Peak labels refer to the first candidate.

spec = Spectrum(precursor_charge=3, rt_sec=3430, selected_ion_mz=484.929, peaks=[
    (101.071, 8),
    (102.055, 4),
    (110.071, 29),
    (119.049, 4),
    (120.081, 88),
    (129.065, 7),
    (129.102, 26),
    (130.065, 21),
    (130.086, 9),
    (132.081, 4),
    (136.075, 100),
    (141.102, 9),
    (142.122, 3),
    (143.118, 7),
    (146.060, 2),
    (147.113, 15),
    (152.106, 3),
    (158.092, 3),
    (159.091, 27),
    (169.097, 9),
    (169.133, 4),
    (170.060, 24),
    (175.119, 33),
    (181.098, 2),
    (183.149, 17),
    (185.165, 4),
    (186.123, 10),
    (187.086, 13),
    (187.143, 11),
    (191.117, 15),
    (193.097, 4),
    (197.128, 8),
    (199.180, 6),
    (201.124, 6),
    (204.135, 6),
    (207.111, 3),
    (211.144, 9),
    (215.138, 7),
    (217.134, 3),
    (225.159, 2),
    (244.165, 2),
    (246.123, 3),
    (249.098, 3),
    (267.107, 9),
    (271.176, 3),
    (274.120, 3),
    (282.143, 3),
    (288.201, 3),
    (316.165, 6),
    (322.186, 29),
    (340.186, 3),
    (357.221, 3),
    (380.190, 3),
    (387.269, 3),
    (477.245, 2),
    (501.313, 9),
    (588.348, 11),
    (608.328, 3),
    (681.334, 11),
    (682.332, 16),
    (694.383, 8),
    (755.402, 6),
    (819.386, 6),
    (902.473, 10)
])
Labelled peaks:
- a1, 101.071
- F immonium, 120.081
- b1, 129.065
- y1-NH3, 158.092
- W immonium, 159.091
- y1, 175.119
- y2-NH3, 271.176
- y2, 288.201
- b6 2+, 340.186
- y3, 387.269
- y4, 501.313
- y5, 588.348
- b5, 608.328
- y8, 902.473
Shortlist:
  [Carbamidomethyl]-AFFKGAWSNVLR | 85%
Elemental formula: C69H101N19O16
Intensity explained: 29%
Backbone bonds with an ion: 9 of 11
Precursor neutral mass: 1451.765 Da
Residues the ladder does not order: F2-K4

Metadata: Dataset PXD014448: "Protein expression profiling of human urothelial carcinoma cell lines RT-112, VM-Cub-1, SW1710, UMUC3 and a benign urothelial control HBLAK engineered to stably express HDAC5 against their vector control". Derived from Homo sapiens. Experimental condition: strain: RT-112; material: cultured cells; genotype: HDAC5 overexpression (lentiviral); health: urothelial carcinoma; medium: DMEM GlutaMAX with 10% fetal calf serum. The protease used was trypsin. Fragmentation by HCD; spectra measured on Q Exactive.